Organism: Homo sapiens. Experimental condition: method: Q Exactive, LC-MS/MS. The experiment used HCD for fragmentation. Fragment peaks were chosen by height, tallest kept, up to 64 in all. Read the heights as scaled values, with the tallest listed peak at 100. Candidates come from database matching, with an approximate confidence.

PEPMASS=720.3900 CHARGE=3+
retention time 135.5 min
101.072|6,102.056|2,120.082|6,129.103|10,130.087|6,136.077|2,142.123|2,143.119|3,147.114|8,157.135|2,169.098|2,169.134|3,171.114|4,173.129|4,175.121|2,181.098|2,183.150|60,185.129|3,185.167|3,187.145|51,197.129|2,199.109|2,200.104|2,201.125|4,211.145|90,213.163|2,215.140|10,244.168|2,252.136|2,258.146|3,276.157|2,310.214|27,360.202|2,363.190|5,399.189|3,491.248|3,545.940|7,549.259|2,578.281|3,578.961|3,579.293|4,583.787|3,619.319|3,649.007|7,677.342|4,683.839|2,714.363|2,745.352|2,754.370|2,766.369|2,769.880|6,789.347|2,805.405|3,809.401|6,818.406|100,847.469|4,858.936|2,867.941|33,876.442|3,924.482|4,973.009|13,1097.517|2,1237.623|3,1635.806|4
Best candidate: TIPIVPTAEFQDRISGASEK
P(correct): 0.99
Formula: C95H155N25O32 | Calculated monoisotopic mass: 2158.1270 Da | Backbone bonds with an ion: 13 of 19 | Protein: Glutamate dehydrogenase 1, mitochondrial (GLUD1, P00367) | Residues: 484-503 | Species: Homo sapiens | Precursor neutral mass: 2158.148 Da
Peak assignments:
101.072|6 immonium Q,102.056|2 immonium E,120.082|6 immonium F,129.103|10 y1-18,130.087|6 y1-17,136.077|2 none,142.123|2 none,143.119|3 none,147.114|8 y1,157.135|2 none,169.098|2 none,169.134|3 none,171.114|4 int. PT-28,173.129|4 int. IS-28,175.121|2 none,181.098|2 int. PT-18,183.150|60 int. IP-28,185.129|3 none,185.167|3 int. IV-28,187.145|51 a2,197.129|2 b2-18,199.109|2 int. PT,200.104|2 none,201.125|4 int. IS,211.145|90 int. IP,213.163|2 int. IV,215.140|10 b2,244.168|2 none,252.136|2 none,258.146|3 y2-18,276.157|2 y2,310.214|27 int. PIV,360.202|2 none,363.190|5 y3,399.189|3 int. PTAE,491.248|3 y5,545.940|7 none,549.259|2 none,578.281|3 y6,578.961|3 none,579.293|4 none,583.787|3 none,619.319|3 y11^2+,649.007|7 y18^3+,677.342|4 none,683.839|2 y12^2+,714.363|2 none,745.352|2 none,754.370|2 none,766.369|2 none,769.880|6 y14^2+,789.347|2 none,805.405|3 none,809.401|6 y15-18^2+,818.406|100 y15^2+,847.469|4 y8,858.936|2 y16-18^2+,867.941|33 y16^2+,876.442|3 none,924.482|4 y17^2+,973.009|13 y18^2+,1097.517|2 none,1237.623|3 y11,1635.806|4 y15